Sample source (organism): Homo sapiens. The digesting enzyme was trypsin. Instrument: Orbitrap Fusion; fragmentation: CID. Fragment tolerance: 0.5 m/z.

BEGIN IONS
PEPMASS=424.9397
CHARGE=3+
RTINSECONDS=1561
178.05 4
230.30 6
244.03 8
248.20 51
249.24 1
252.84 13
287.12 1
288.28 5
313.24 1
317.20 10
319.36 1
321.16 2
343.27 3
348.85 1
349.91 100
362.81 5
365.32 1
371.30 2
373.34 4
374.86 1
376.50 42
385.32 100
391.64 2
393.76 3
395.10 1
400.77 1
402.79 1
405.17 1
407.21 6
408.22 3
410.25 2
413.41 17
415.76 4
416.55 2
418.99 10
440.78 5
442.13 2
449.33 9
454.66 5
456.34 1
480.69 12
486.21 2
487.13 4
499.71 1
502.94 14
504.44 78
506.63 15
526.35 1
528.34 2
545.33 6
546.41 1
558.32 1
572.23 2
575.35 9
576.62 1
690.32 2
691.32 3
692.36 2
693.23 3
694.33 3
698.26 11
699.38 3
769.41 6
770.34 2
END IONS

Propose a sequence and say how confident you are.
[TMT6plex]-AINK[Acetyl]AQK[TMT6plex]
Confidence in the match: 0.90

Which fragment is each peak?
y2++ (252.84), y3++ (288.28), b4++ (349.91), y4++ (373.34), y1+ or b5-H2O++ (376.50), b5++ (385.32), parent-H2O+++ (418.99), b6++ (449.33), y2+ (504.44), b3+ (528.34), y3+ (575.35), b4+ (698.26), b4+ M+1 (699.38), b5+ (769.41), b5+ M+1 (770.34)

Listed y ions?
y2, y3 and y4.

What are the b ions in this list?
b3, b4, b5 and b6.

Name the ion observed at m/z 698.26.
m/z 698.26 is labelled b4+, which refers to the first 4 residues (AINK), charge 1+.